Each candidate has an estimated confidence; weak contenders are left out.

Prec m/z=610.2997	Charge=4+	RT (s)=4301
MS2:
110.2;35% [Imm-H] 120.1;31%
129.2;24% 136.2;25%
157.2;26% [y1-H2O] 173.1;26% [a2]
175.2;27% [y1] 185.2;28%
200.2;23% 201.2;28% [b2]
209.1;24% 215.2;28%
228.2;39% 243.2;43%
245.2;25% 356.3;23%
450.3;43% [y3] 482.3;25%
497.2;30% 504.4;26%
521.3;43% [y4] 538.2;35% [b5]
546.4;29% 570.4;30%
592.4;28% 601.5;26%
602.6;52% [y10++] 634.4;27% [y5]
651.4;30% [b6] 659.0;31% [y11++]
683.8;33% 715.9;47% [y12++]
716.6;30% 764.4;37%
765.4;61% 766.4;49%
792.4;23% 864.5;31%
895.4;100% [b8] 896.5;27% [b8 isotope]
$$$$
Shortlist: {"AEAHEIDELNILHATM[Oxidation]LAM[Oxidation]QR": "high"}
Modified residues: oxidation on M16 and oxidation on M19 | Chemical formula: C102H168N30O35S2 | Calculated monoisotopic mass: 2437.1730 Da | Residues the ladder does not order: A1-E2, A3-E5, D7-E8, L12-M16, M19-Q20

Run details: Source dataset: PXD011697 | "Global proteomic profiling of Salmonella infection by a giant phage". The sample: organism: Salmonella enterica serovar Typhimurium; material: cells; medium: M9CA medium with glucose. Proteins were proteolysed with trypsin. Spectra were acquired on Orbitrap Fusion Lumos. Expect fragment mass errors of up to 0.5 m/z.